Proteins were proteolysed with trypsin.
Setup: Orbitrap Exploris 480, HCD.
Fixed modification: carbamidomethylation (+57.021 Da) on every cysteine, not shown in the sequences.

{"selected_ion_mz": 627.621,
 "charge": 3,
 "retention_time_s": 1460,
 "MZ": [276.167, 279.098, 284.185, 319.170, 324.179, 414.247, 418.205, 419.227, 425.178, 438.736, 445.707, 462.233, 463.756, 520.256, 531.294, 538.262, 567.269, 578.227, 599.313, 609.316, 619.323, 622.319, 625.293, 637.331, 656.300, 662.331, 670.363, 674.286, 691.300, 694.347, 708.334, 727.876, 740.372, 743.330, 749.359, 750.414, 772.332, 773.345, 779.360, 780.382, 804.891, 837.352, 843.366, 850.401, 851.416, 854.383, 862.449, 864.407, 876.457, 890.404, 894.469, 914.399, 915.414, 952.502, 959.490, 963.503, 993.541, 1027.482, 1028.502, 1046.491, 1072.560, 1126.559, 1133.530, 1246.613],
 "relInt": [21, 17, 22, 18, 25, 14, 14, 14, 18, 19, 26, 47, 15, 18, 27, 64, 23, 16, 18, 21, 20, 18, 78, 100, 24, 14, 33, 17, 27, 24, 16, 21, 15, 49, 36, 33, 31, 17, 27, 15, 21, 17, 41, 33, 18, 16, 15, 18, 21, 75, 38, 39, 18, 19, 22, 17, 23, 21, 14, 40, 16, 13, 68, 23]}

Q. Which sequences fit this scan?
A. YDANNIYLAAM(+15.99)YGETR
Conf.: 99%

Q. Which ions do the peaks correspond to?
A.
276.167  y2 +TR
462.233  y4 +GE
625.293  y5 +Y
772.332  y6 +M(+15.99)
843.366  y7 +A
914.399  y8 +A
1027.482  y9 +L
279.098  b2 +YD
578.227  b5 +ANN
691.300  b6 +I
854.383  b7 +Y
708.334  y6-64
1126.559  y10-64
850.401  y15-18^2+
674.286  b6-17
837.352  b7-17
419.227  internal-YLAA
Probable co-eluting peptide: HGETIVLSGVFSHDEQK (3+), giving b4 425.178, b5 538.262, b6 637.331, y5 656.300, y6 743.330, b7 750.414, y7 890.404, b9 894.469, b10 993.541, y9 1046.491, y10 1133.530, y11 1246.613